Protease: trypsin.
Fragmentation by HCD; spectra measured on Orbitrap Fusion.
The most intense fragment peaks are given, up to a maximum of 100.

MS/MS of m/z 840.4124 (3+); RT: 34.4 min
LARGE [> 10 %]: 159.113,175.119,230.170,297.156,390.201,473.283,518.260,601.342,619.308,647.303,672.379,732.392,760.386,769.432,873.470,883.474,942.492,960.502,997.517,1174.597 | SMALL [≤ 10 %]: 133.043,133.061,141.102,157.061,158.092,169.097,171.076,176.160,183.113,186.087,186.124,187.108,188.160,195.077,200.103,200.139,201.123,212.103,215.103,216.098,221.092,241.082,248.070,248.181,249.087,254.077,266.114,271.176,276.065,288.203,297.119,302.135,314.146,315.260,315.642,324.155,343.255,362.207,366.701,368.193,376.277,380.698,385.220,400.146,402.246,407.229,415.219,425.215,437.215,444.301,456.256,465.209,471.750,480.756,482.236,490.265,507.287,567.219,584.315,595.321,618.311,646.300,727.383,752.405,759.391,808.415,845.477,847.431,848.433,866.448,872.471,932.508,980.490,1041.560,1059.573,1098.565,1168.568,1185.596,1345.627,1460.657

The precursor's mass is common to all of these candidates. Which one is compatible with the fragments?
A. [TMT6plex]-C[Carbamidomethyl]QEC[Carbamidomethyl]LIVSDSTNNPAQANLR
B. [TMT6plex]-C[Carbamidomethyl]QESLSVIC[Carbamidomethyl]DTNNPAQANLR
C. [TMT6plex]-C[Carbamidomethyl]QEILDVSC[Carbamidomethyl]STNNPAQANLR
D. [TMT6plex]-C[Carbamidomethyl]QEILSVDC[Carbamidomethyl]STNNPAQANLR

D
Counting the matched b and y ions gives 15 for A, 15 for B, 19 for C and 22 for D.

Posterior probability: 99%
Fragment assignments: 133.043: immonium C(cam), 141.102: int PA-28, 158.092: y1-17, 159.113: int SV-28, 169.097: int PA, 175.119: y1, 183.113: int LS-18, 186.087: int AN, 187.108: int SV, 200.103: int AQ, 201.123: int LS, 212.103: int NP, 215.103: int VD, 216.098: int TN, 230.170: tag ion, 248.070: int C[Carbamidomethyl]S, 271.176: y2-17, 276.065: int DC[Carbamidomethyl], 288.203: y2, 297.156: int PAQ, 302.135: int SVD, 314.146: int QAN, 362.207: a1, 368.193: int PAQA, 385.220: y7^2+, 390.201: b1, 402.246: y3, 415.219: int LSVD, 456.256: y4-17, 473.283: y4, 482.236: int PAQAN, 490.265: a2, 518.260: b2, 584.315: y5-17, 595.321: int PAQANL, 601.342: y5, 619.308: a3, 647.303: b3, 672.379: y6, 732.392: a4, 752.405: y7-17, 760.386: b4, 769.432: y7, 845.477: a5, 866.448: y8-17, 873.470: b5, 883.474: y8, 932.508: a6, 942.492: b6-18, 960.502: b6, 980.490: y9-17, 997.517: y9, 1041.560: b7-18, 1059.573: b7, 1098.565: y10, 1168.568: y11-17, 1174.597: b8, 1185.596: y11, 1345.627: y12, 1460.657: y13